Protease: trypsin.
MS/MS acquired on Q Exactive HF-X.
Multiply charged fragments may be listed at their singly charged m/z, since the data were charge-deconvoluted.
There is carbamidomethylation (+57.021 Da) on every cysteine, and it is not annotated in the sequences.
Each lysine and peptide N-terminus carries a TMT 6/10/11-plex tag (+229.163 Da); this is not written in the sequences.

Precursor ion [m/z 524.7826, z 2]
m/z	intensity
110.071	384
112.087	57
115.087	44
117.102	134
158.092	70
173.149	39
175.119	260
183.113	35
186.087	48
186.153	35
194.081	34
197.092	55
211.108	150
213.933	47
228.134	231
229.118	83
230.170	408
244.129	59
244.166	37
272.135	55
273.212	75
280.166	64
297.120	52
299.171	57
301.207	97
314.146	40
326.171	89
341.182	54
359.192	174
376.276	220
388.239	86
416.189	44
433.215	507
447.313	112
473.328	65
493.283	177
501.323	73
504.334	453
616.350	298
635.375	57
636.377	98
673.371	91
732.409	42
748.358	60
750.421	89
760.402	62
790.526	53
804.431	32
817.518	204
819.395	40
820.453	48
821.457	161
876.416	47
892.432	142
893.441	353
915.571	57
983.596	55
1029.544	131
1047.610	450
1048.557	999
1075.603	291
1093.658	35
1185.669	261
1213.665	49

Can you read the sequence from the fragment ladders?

Taking the precursor at m/z 524.7826 with its charge of 2+, we get a neutral mass of 1047.551 Da.

y series (read from the C-terminus; start 19.018, water plus a proton):
y1 175.119: +156.101 = R
y? 433.215: +258.096 = perhaps E + E
y? 748.358: +315.143 = a stretch of undetermined residues
Beyond the last y ion, up to the whole peptide (MH+): 300.20 = A with the terminal +229.16

b series, read from the N-terminus, beginning at a proton (1.007):
b1 301.207: +300.200 = A with the terminal +229.16
b2 388.239: +87.032 = S
b3 501.323: +113.084 = L/I
b4 616.350: +115.027 = D
b5 673.371: +57.021 = G
b6 760.402: +87.031 = S
From the end of the b ladder to the whole peptide (MH+, less water): 270.15 = perhaps N + R (order unknown)

Given the precursor mass, the b ion at 760.402 and the y ion at 175.119 break bonds that are 114.04 apart: N

Peptide matched to the spectrum: ASLDGSNR, computed mass 1047.551 Da. The ladders do not distinguish L from I.

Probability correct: 99%
Fragment assignments: imm(R-NH3) = 112.087 | y1-NH3 = 158.092 | y1 = 175.119 | whole tag = 230.170 | y2-NH3 = 272.135 | a1 = 273.212 | b1 = 301.207 | b2 = 388.239 | y4-NH3 = 416.189 | y4 = 433.215 | a3 = 473.328 | b3 = 501.323 | b4 = 616.350 | b5 = 673.371 | a6 = 732.409 | y7 = 748.358 | b6 = 760.402 | precursor = 1048.557